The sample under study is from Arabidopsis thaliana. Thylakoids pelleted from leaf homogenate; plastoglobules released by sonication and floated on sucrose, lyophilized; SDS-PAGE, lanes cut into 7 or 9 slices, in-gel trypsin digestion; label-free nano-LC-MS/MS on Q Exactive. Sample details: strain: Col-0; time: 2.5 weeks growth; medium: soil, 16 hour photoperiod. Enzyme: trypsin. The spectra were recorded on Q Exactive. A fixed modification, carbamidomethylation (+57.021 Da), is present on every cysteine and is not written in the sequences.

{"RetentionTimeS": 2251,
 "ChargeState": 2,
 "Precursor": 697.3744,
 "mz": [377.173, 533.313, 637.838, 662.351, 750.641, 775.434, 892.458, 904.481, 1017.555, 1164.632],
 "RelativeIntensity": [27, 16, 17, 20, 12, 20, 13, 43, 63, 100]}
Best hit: TQFLEIEGMVVK
Conf.: 99%
Molecular formula: C63H104N14O19S
Error: +1.4 ppm
Intensity explained: 84%
Bond coverage: 6 of 11
Observed mass: 1392.734 Da
Stretches of unproven order: T1-Q2, G8-K12
Peak identities: 533.313 is y5 | 637.838 is y11-H2O^2+ | 662.351 is y6 | 775.434 is y7 | 904.481 is y8 | 1017.555 is y9 | 1164.632 is y10